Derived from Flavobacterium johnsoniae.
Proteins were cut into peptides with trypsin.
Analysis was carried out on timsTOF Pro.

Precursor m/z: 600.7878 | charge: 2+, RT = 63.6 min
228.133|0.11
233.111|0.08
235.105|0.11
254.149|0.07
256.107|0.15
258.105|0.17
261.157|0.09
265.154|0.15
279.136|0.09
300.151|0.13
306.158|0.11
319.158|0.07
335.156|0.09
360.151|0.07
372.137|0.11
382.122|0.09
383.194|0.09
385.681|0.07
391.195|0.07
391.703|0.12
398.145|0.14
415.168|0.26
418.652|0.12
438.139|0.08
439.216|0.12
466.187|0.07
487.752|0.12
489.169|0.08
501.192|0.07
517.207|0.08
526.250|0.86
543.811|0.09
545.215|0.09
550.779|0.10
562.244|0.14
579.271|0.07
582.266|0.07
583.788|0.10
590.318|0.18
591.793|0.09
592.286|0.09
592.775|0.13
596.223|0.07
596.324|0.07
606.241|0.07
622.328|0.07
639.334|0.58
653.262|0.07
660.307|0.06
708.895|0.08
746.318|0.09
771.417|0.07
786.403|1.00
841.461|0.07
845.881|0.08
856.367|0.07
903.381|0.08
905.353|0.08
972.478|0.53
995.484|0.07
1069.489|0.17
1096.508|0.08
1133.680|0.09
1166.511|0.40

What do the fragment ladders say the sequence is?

The neutral mass calculated from the precursor m/z 600.7878 and charge 2+ is 1199.561 Da.

Beginning at water plus a proton (19.018), read the y ions from the C-terminus:
y? 439.216: +420.198 = a stretch of undetermined residues
y? 526.250: +87.034 = S
y? 639.334: +113.084 = L/I
y? 786.403: +147.069 = F
y? 972.478: +186.075 = W
Remainder from the last y ion to MH+: 228.09 = a gap that could be M + P, or N + N

b-ion series, N-terminus onward, starting at 1.007 (a proton):
b? 415.168: +414.161 = a stretch of undetermined residues
b? 562.244: +147.076 = F

Sequence with mass gaps: {228.09}WFLS{420.198}. I and L are not distinguished.

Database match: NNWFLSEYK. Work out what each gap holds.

- NN: calculated 228.086, observed 228.09
- EYK: calculated 420.201, observed 420.198
Its calculated mass is 1199.561 Da, and the precursor gives 1199.561.

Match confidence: almost certain
Annotation: internal FL (261.157); b3-NH3 (398.145); b3 (415.168); y3 (439.216); y4 (526.250); b4-NH3 (545.215); b4 (562.244); y5 (639.334); y6 (786.403); y7 (972.478); y8-NH3 (1069.489)